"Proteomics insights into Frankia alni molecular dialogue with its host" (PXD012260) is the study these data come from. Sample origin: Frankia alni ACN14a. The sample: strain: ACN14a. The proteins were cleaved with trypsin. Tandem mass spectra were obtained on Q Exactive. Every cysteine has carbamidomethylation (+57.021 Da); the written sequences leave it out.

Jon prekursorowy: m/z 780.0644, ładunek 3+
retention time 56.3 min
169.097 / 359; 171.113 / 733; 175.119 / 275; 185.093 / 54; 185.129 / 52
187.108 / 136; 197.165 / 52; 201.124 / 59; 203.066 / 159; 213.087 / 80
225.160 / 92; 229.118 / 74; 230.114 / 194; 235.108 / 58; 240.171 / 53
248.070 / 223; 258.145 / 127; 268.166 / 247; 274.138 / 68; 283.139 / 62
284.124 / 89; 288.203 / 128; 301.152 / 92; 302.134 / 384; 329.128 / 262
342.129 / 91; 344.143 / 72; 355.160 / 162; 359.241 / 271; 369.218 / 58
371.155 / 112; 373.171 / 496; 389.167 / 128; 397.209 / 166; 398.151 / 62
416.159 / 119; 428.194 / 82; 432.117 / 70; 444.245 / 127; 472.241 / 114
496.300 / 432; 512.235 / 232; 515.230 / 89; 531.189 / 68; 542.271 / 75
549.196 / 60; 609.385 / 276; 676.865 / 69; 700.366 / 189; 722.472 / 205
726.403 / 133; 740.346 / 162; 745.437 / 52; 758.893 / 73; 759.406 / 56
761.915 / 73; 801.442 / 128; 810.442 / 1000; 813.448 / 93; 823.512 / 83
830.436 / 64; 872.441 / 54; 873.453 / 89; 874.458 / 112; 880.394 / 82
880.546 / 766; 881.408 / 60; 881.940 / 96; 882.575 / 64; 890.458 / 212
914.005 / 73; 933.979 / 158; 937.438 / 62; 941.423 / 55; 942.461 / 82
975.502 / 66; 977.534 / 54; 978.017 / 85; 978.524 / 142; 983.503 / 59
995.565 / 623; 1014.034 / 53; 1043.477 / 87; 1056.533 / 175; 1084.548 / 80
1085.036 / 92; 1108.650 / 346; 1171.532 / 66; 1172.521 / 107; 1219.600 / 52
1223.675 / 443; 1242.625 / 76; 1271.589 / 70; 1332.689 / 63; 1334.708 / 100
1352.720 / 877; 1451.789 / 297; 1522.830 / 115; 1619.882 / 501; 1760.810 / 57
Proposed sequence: AVSDVSCPAVEDLDGTLLHALR
Confidence in the match: 99%
Modifications: only the fixed ones
Intensity explained: 75%
Bond coverage: 20 of 21
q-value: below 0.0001
Protein match: 3-(3-hydroxy-phenyl)propionate hydroxylase, FAD/NAD(P)-binding (FRAAL2325, Q0RNB5)
Interpreted peaks: 169.097 PA internal; 171.113 b2; 175.119 y1; 185.129 AL internal; 187.108 VS internal; 201.124 VE-CO internal; 203.066 SD internal; 229.118 VE internal; 248.070 SC internal; 258.145 b3; 268.166 PAV internal; 284.124 VSD-H2O internal; 288.203 y2; 302.134 VSD internal; 329.128 CPA internal; 344.143 VED internal; 355.160 b4-H2O; 359.241 y3; 373.171 b4; 389.167 SDVS internal; 397.209 PAVE internal; 416.159 SCPA internal; 428.194 CPAV internal; 444.245 a5; 472.241 b5; 496.300 y4; 512.235 PAVED internal; 609.385 y5; 676.865 y12²⁺; 722.472 y6; 726.403 y13²⁺; 761.915 y14²⁺; 801.442 y15-H2O²⁺; 810.442 y15²⁺; 823.512 y7; 880.546 y8; 881.940 y16-NH3²⁺; 890.458 y16²⁺; 933.979 y17²⁺; 983.503 y18²⁺; 995.565 y9; 1084.548 y20²⁺; 1108.650 y10; 1223.675 y11; 1334.708 y12-H2O; 1352.720 y12; 1451.789 y13; 1522.830 y14; 1619.882 y15
Probably mixed in: SAAAYLPDEFVETHFDFYGR, charge 3, m/z 779.03; its peaks: 230.114 b3; 301.152 b4; 542.271 y4; 941.423 y7